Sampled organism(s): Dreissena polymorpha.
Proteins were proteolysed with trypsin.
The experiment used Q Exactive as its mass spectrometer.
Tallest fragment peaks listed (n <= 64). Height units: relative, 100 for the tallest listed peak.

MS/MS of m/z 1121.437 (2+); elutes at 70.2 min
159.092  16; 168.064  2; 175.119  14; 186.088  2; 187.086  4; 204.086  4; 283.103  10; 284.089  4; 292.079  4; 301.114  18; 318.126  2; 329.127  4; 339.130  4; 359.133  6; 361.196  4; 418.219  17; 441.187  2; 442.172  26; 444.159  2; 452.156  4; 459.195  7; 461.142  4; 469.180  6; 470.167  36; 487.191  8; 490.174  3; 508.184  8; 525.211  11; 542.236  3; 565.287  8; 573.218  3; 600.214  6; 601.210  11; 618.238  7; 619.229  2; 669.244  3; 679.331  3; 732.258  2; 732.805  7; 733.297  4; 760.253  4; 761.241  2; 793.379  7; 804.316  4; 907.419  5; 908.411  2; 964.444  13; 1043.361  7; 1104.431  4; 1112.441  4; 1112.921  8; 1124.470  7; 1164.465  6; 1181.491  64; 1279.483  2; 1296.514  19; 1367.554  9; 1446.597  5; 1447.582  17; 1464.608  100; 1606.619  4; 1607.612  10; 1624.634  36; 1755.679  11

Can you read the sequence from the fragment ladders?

With a charge of 2+, the precursor at m/z 1121.437 amounts to 2240.859 Da as a neutral molecule.

In the y series, reading runs from the C-terminus and begins at water plus a proton (19.018):
y1 175.119: +156.101 = R
y2 361.196: +186.077 = W
y3 418.219: +57.023 = G
y4 565.287: +147.068 = F
y5 679.331: +114.044 = N
y6 793.379: +114.048 = N
y7 907.419: +114.040 = N
y8 964.444: +57.025 = G
y9 1124.470: +160.026 = C(+57.02)
y10 1181.491: +57.021 = G
y11 1296.514: +115.023 = D
y12 1367.554: +71.040 = A
y13 1464.608: +97.054 = P
y14 1624.634: +160.026 = C(+57.02)
y15 1755.679: +131.045 = M
Remaining mass between the last y ion and MH+: 486.19 = an unread stretch

Take a proton (1.007) as the start and read the b series from the N-terminus:
b2 186.088: +185.081 = a mass that would fit A + N, or G + Q
b3 301.114: +115.026 = D
b4 487.191: +186.077 = W
b5 618.238: +131.047 = M

These singly charged ions give only part of the sequence: <gap 185.081>DWMC[+57.0215]PADGC[+57.0215]GNNNFGWR.

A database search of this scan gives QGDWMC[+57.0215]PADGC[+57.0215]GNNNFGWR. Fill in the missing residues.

QG accounts for the 185.081 gap (calc. 185.080).
Whole peptide: calculated 2240.857 Da, measured 2240.859.

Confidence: 99%
Ions assigned: 175.119 (y1), 361.196 (y2), 418.219 (y3), 565.287 (y4), 679.331 (y5), 793.379 (y6), 907.419 (y7), 964.444 (y8), 1124.470 (y9), 1181.491 (y10), 1296.514 (y11), 1367.554 (y12), 1464.608 (y13), 732.805 (y13^2), 1624.634 (y14), 1755.679 (y15), 186.088 (b2), 301.114 (b3), 487.191 (b4), 618.238 (b5), 1164.465 (y10-NH3), 1279.483 (y11-NH3), 1446.597 (y13-H2O), 1447.582 (y13-NH3), 1606.619 (y14-H2O), 1607.612 (y14-NH3), 804.316 (y14-NH3^2), 283.103 (b3-H2O), 284.089 (b3-NH3), 469.180 (b4-H2O), 470.167 (b4-NH3), 601.210 (b5-NH3), 760.253 (b6-H2O), 761.241 (b6-NH3), 1043.361 (b9-H2O), 1112.441 (precursor-H2O^2), 1112.921 (precursor-NH3^2), 292.079 (int MC[+57.0215]), 318.126 (int WM), 329.127 (int C[+57.0215]PA), 359.133 (int GDW), 490.174 (int GDWM), 159.092 (W immonium)